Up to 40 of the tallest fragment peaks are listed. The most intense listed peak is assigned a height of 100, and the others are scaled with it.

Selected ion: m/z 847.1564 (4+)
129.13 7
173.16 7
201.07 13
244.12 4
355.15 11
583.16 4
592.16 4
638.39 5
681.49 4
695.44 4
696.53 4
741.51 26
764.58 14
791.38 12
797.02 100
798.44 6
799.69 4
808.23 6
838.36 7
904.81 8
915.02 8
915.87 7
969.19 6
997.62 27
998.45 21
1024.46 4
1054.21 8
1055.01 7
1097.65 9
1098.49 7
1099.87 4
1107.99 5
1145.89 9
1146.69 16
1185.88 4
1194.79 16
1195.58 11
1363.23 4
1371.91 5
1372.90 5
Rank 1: SLSQPMPAGEPPSLGENPDGLSQEQLEHRER
Estimated confidence: very likely
Not ruled out: none in contention
Modified residues: none; Calculated monoisotopic mass: 3384.6004 Da; Precursor error: -1.2 ppm; Matched intensity: 59%; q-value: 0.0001; Species: Xenopus laevis; Precursor neutral mass: 3384.596 Da; Order not shown by the fragments: S1-L2, S3-M6, P7-E10, N17-R31
Identified fragments: 173.16 = a2, 201.07 = b2, 741.51 = b7 or y12++, 764.58 = y20+++, 797.02 = y21+++, 904.81 = y15++, 915.02 = y25+++, 969.19 = y16++, 997.62 = y17++, 1054.21 = y18++, 1097.65 = y19++, 1145.89 = b23++ or y20++, 1194.79 = y21++, 1371.91 = y25++

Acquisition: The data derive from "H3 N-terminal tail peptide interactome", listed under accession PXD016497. The origin of the sample is Xenopus laevis. Recorded for this sample: material: egg extract; extract: biotinylated H3.3 N-terminal tail peptide pull-down, streptavidin beads. The protein sample was treated with trypsin for digestion. Acquisition: HCD on Orbitrap Fusion. Low-resolution MS/MS; allow 0.5 m/z on fragment masses.